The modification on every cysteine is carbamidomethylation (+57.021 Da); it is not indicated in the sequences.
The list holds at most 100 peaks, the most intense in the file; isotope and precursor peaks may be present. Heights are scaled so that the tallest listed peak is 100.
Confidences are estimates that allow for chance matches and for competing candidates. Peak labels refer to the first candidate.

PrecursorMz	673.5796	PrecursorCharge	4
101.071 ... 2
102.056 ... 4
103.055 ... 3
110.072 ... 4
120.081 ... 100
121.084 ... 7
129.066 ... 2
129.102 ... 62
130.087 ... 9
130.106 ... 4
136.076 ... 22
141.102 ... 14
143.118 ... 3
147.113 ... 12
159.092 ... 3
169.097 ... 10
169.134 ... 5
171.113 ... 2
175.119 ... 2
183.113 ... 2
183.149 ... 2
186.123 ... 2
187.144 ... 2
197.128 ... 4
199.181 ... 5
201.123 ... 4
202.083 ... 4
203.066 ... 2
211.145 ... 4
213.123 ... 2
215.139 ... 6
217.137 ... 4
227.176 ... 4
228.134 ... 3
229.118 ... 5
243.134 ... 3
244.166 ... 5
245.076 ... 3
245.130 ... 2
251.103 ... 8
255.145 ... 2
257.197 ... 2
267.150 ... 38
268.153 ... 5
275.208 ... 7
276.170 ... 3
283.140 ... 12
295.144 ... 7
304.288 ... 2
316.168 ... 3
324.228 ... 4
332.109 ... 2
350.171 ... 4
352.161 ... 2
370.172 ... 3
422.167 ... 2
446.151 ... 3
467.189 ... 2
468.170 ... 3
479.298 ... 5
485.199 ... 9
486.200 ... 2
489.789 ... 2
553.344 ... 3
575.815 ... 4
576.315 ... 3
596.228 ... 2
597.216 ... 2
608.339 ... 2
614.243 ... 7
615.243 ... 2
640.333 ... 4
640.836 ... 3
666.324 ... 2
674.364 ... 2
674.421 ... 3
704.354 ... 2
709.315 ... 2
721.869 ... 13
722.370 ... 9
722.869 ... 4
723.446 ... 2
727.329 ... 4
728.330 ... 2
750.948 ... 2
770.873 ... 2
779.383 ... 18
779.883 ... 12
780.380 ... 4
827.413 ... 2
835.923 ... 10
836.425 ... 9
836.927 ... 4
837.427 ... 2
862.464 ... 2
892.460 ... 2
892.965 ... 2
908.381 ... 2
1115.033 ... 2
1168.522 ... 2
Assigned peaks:
102.056 Imm-E
120.081 Imm-F
121.084 Imm-F iso1
129.102 y1-18
130.087 y1-17
130.106 y1-18 iso1
136.076 Imm-Y
141.102 int(PA-28)
147.113 y1
169.097 int(PA)
187.144 int(TL-28)
197.128 int(TL-18)
199.181 int(II-28)
201.123 int(ID-28)
202.083 int(NS)
203.066 int(SD)
215.139 int(TL)
227.176 int(II)
229.118 int(ID)
243.134 int(EI)
245.076 int(DE)
245.130 int(FP)
257.197 y2-18
267.150 a2
268.153 a2 iso1
275.208 y2
276.170 int(FK)
283.140 int(PAN)
295.144 b2
316.168 int(FPA)
332.109 int(SDE)
370.172 int(PANS)
446.151 int(NSDE)
479.298 y4
485.199 int(PANSD)
486.200 int(PANSD) iso1
489.789 y8(2+)
575.815 y10(2+)
576.315 y10(2+) iso1
608.339 y5
614.243 int(PANSDE)
615.243 int(PANSDE) iso1
640.333 y11(2+)
640.836 y11(2+) iso1
721.869 y12(2+)
722.370 y12(2+) iso1
722.869 y12(2+) iso2
770.873 y13-17(2+)
779.383 y13(2+)
779.883 y13(2+) iso1
780.380 y13(2+) iso2
827.413 y14-17(2+)
835.923 y14(2+)
836.425 y14(2+) iso1
836.927 y14(2+) iso2
837.427 y14(2+) iso3
892.460 y15(2+)
892.965 y15(2+) iso1
908.381 b8
1115.033 y19(2+)
Proposed peptides:
#1 FFPANSDEIIDYEGDRTLEGFKK, 99%
Mods: none
Calculated mass: 2690.2864 Da
Matched intensity: 83%
Backbone bonds with an ion: 13 of 22
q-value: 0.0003
Stretches of unproven order: P3-A4, N5-E8, G14-D15, R16-L18, G20-F21

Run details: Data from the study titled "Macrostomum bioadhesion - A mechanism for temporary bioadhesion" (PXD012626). Organism of origin: Macrostomum lignano. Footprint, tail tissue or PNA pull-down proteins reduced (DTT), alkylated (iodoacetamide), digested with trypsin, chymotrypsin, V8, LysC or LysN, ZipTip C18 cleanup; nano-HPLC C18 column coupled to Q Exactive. Conditions of this sample: strain: DV1. Enzyme used for proteolysis: trypsin. Instrument used: Q Exactive. Fragmentation used: HCD.